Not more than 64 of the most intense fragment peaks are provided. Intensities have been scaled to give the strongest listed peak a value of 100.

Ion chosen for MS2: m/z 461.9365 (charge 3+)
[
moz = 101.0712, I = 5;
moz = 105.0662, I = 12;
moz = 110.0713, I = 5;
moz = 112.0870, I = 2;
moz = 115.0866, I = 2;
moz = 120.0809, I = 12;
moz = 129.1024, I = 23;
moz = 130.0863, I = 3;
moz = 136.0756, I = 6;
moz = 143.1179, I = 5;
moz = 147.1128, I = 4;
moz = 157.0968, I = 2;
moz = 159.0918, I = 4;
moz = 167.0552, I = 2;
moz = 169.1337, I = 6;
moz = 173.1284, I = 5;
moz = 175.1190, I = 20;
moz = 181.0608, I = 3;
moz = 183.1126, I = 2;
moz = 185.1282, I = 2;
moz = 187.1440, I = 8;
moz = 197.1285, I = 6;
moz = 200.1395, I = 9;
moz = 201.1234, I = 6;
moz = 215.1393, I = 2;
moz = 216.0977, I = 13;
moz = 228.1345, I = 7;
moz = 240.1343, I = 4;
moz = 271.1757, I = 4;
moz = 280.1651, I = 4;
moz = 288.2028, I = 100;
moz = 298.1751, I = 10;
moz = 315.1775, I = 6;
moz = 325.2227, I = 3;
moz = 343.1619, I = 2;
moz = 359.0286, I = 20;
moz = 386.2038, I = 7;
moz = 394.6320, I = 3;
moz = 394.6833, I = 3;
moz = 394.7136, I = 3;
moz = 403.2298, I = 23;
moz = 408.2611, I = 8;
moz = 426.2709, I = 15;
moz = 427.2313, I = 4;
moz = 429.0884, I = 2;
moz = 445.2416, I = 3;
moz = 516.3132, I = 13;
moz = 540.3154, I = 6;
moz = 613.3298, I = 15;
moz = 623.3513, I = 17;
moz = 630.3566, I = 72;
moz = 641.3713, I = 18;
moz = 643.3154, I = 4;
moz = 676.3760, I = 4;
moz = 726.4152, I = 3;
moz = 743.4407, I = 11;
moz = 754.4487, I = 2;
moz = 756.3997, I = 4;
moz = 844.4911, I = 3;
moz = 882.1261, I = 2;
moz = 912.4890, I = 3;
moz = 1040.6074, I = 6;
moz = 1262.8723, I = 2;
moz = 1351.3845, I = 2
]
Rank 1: SQKPVTINIDLR
How sure: 0.99
Next best: none in contention
PTMs: none
Monoisotopic mass: 1382.7882 Da
Explained intensity: 69%
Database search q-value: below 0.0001
Organism: Schistosoma mansoni
Neutral mass: 1382.788 Da
Residues the ladder does not order: S1-Q2, P4-V5
Fragment matches:
[
moz = 101.0712, I = 5, ann = imm(Q);
moz = 105.0662, I = 12, ann = n/a;
moz = 110.0713, I = 5, ann = n/a;
moz = 112.0870, I = 2, ann = imm(R-NH3);
moz = 115.0866, I = 2, ann = n/a;
moz = 120.0809, I = 12, ann = n/a;
moz = 129.1024, I = 23, ann = n/a;
moz = 130.0863, I = 3, ann = n/a;
moz = 136.0756, I = 6, ann = n/a;
moz = 143.1179, I = 5, ann = n/a;
moz = 147.1128, I = 4, ann = n/a;
moz = 157.0968, I = 2, ann = n/a;
moz = 159.0918, I = 4, ann = n/a;
moz = 167.0552, I = 2, ann = n/a;
moz = 169.1337, I = 6, ann = int. PV-CO;
moz = 173.1284, I = 5, ann = int. VT-CO;
moz = 175.1190, I = 20, ann = y1;
moz = 181.0608, I = 3, ann = n/a;
moz = 183.1126, I = 2, ann = int. VT-H2O;
moz = 185.1282, I = 2, ann = n/a;
moz = 187.1440, I = 8, ann = int. TI-CO;
moz = 197.1285, I = 6, ann = int. PV;
moz = 200.1395, I = 9, ann = int. IN-CO;
moz = 201.1234, I = 6, ann = int. VT;
moz = 215.1393, I = 2, ann = int. TI;
moz = 216.0977, I = 13, ann = b2;
moz = 228.1345, I = 7, ann = int. IN;
moz = 240.1343, I = 4, ann = n/a;
moz = 271.1757, I = 4, ann = y2-NH3;
moz = 280.1651, I = 4, ann = int. PVT-H2O;
moz = 288.2028, I = 100, ann = y2;
moz = 298.1751, I = 10, ann = int. PVT;
moz = 315.1775, I = 6, ann = n/a;
moz = 325.2227, I = 3, ann = int. KPV;
moz = 343.1619, I = 2, ann = int. NID;
moz = 359.0286, I = 20, ann = n/a;
moz = 386.2038, I = 7, ann = y3-NH3;
moz = 394.6320, I = 3, ann = n/a;
moz = 394.6833, I = 3, ann = n/a;
moz = 394.7136, I = 3, ann = n/a;
moz = 403.2298, I = 23, ann = y3;
moz = 408.2611, I = 8, ann = n/a;
moz = 426.2709, I = 15, ann = int. KPVT;
moz = 427.2313, I = 4, ann = n/a;
moz = 429.0884, I = 2, ann = n/a;
moz = 445.2416, I = 3, ann = n/a;
moz = 516.3132, I = 13, ann = y4;
moz = 540.3154, I = 6, ann = b5;
moz = 613.3298, I = 15, ann = y5-NH3;
moz = 623.3513, I = 17, ann = b6-H2O;
moz = 630.3566, I = 72, ann = y5;
moz = 641.3713, I = 18, ann = n/a;
moz = 643.3154, I = 4, ann = n/a;
moz = 676.3760, I = 4, ann = n/a;
moz = 726.4152, I = 3, ann = y6-NH3;
moz = 743.4407, I = 11, ann = y6;
moz = 754.4487, I = 2, ann = b7;
moz = 756.3997, I = 4, ann = n/a;
moz = 844.4911, I = 3, ann = y7;
moz = 882.1261, I = 2, ann = n/a;
moz = 912.4890, I = 3, ann = n/a;
moz = 1040.6074, I = 6, ann = y9;
moz = 1262.8723, I = 2, ann = n/a;
moz = 1351.3845, I = 2, ann = n/a
]

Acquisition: The biological source of the sample is Schistosoma mansoni. Proteolysis was carried out with trypsin.